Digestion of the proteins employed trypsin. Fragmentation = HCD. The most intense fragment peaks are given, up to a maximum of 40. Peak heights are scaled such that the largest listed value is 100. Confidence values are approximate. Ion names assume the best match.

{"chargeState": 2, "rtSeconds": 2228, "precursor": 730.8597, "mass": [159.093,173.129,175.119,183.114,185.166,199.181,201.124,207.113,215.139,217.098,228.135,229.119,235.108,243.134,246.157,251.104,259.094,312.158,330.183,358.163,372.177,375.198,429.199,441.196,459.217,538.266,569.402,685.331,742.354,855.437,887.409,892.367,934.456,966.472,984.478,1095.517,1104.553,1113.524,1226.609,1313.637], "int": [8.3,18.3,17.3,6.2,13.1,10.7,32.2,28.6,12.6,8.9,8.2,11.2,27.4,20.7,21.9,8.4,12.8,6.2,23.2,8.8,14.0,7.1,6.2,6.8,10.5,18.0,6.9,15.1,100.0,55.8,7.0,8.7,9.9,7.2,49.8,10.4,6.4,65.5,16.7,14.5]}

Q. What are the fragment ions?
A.
y6: 742.354
y9: 1113.524
y7: 855.437
y8: 984.478
internal SI: 201.124
a2: 207.113
b2: 235.108
b3-H2O: 330.183
y2: 246.157
internal IE: 243.134
internal SI-CO: 173.129
y4: 538.266
y1: 175.119
y10: 1226.609
y5: 685.331
y11: 1313.637
internal IEE: 372.177
internal EE: 259.094
internal IE-CO: 215.139
y9-H2O: 1095.517
b2-H2O: 217.098
y8-H2O: 966.472
y3: 375.198
internal EELG: 429.199
internal SI-H2O: 183.114

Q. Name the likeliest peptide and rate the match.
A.
  FSIEELGFYEAR	99%

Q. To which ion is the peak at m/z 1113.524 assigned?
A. It is y9 at m/z 1113.524: the last 9 residues (EELGFYEAR), charge 1+.

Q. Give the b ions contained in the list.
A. b2.